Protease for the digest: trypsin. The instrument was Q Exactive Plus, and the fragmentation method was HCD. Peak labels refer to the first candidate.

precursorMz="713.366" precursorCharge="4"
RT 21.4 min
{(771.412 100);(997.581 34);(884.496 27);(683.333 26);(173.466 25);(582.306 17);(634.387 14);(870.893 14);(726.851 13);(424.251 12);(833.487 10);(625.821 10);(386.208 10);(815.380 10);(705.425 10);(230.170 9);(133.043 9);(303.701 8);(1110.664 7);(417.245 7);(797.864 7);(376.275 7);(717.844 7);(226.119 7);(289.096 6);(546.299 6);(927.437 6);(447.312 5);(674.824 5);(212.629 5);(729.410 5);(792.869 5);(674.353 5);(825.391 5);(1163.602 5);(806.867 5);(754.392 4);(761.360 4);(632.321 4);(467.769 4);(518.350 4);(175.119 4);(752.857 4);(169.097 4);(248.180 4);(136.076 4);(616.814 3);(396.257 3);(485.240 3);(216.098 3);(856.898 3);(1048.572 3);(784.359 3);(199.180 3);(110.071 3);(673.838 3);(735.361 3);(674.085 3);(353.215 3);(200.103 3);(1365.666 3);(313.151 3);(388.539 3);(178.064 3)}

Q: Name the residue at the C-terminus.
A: Arginine (R).

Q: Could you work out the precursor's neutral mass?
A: 2849.435 Da, found by subtracting 1.00728 from the m/z and multiplying the difference by 4.

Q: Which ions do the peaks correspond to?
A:
| m/z | ion |
|---|---|
| 110.07 | immonium H |
| 133.04 | immonium C(cam) |
| 175.12 | y1 |
| 200.10 | internal AQ |
| 212.63 | b1^2 |
| 216.10 | internal TN |
| 226.12 | internal PQ |
| 230.17 | cleaved tag |
| 289.10 | internal C[+57.0215]Q |
| 313.15 | internal PQS |
| 353.22 | b4^2 |
| 386.21 | y7^2 |
| 396.26 | a1 |
| 417.25 | b5^2 |
| 424.25 | b1 |
| 467.77 | b6^2 |
| 546.30 | y5 |
| 582.31 | b8^2 |
| 616.81 | b9-18^2 |
| 625.82 | b9^2 |
| 634.39 | b3 |
| 674.35 | y6 |
| 674.82 | b10-17^2 |
| 683.33 | b10^2 |
| 705.43 | b4 |
| 717.84 | b11-18^2 |
| 726.85 | b11^2 |
| 754.39 | y7-17 |
| 771.41 | y7 |
| 797.86 | b12-18^2 |
| 806.87 | b12^2 |
| 833.49 | b5 |
| 870.89 | b13^2 |
| 884.50 | y8 |
| 927.44 | b14^2 |
| 997.58 | y9 |
| 1048.57 | b7 |
| 1110.66 | y10 |
| 1163.60 | b8 |
| 1365.67 | b10 |

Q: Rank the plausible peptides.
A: [+229.1629]-H[+57.0215]PIAQTNDSDSC[+57.0215]QIIIPQSQVGR
ID confidence: good
Other possibilities: none

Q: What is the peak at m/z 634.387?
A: Peak m/z 634.387 -> b3: the first 3 residues (HPI), charge 1+.